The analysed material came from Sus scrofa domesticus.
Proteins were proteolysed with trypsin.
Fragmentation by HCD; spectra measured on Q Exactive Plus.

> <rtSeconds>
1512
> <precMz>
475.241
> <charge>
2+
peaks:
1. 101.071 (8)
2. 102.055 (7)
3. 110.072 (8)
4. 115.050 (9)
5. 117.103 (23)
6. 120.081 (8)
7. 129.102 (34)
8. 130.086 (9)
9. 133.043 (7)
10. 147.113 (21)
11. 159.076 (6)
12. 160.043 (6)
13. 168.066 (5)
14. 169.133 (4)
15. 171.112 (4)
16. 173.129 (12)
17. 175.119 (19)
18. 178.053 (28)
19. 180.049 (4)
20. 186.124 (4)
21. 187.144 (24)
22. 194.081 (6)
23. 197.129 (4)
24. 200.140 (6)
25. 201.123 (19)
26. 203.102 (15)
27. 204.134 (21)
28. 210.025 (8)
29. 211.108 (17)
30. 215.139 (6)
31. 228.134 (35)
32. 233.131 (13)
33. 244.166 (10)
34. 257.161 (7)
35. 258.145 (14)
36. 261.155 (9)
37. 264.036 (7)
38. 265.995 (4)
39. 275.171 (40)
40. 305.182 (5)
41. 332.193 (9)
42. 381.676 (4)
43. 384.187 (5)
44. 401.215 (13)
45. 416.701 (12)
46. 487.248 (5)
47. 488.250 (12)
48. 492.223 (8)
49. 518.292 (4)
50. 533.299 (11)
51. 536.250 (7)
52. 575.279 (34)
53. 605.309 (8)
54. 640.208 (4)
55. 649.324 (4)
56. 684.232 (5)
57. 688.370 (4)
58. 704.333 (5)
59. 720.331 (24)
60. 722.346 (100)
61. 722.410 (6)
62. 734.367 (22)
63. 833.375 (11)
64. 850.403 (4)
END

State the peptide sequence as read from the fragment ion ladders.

Precursor m/z = 475.241, charge = 2+, neutral mass = 948.467 Da.

y series (read from the C-terminus; start 19.018, water plus a proton):
y1 175.119: +156.101 = R
y3 401.215: +226.096 = possibly E + P (order not shown)
y4 488.250: +87.035 = S
y5 575.279: +87.029 = S
y6 722.346: +147.067 = F
y7 850.403: +128.057 = Q
Between the last y ion and the whole peptide (MH+): 99.07 = V

So far the sequence reads VQFSS<226.096>R, with masses in place of the unread parts.

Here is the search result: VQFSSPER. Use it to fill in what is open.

The gap of 226.096 is PE, calculated 226.095.
Whole peptide: calculated 948.466 Da, measured 948.467.

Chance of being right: 99%
What each peak is:
y1: 175.12
y3: 401.22
y4: 488.25
y5: 575.28
y6: 722.35
y7: 850.40
b2: 228.13
y3-NH3: 384.19
y6-H2O: 704.33
y7-NH3: 833.38
y7-H2O(2+): 416.70
b2-NH3: 211.11
a2: 200.14
Imm-Q: 101.07
Imm-E: 102.06
Imm-F: 120.08